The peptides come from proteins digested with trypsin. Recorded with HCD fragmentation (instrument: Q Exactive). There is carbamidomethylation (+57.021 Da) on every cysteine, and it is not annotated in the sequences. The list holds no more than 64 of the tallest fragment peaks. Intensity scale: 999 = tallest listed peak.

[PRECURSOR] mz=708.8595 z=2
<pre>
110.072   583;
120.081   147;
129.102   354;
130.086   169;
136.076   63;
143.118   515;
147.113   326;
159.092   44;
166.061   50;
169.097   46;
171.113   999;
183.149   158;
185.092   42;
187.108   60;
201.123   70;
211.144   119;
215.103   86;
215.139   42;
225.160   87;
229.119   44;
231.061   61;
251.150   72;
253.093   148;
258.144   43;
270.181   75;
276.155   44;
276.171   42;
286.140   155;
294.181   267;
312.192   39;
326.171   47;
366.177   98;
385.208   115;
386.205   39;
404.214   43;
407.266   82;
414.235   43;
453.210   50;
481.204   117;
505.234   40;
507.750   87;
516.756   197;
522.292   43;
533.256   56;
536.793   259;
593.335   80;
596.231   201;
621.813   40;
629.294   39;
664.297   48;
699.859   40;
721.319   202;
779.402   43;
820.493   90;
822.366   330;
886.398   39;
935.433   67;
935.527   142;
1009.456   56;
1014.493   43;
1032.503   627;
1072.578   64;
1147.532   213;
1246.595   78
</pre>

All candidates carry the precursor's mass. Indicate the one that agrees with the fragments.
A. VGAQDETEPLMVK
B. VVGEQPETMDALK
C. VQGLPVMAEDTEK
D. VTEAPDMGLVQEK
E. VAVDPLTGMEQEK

(E)
Matched b and y ions by option: 1 for A, 4 for B, 2 for C, 4 for D and 14 for E.

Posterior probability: 99%
Fragment assignments:
- 147.113: y1
- 276.155: y2
- 404.214: y3
- 533.256: y4
- 664.297: y5
- 721.319: y6
- 822.366: y7
- 1032.503: y9
- 516.756: y9^2
- 1147.532: y10
- 1246.595: y11
- 171.113: b2
- 270.181: b3
- 385.208: b4
- 129.102: y1-H2O
- 130.086: y1-NH3
- 258.144: y2-H2O
- 386.205: y3-H2O
- 1014.493: y9-H2O
- 507.750: y9-H2O^2
- 143.118: a2
- 183.149: int. PL-CO
- 187.108: int. VD-CO
- 211.144: int. PL
- 215.103: int. VD
- 215.139: int. LT
- 286.140: int. AVD
- 294.181: int. PLT-H2O
- 312.192: int. PLT
- 326.171: int. DPL
- 629.294: int. PLTGME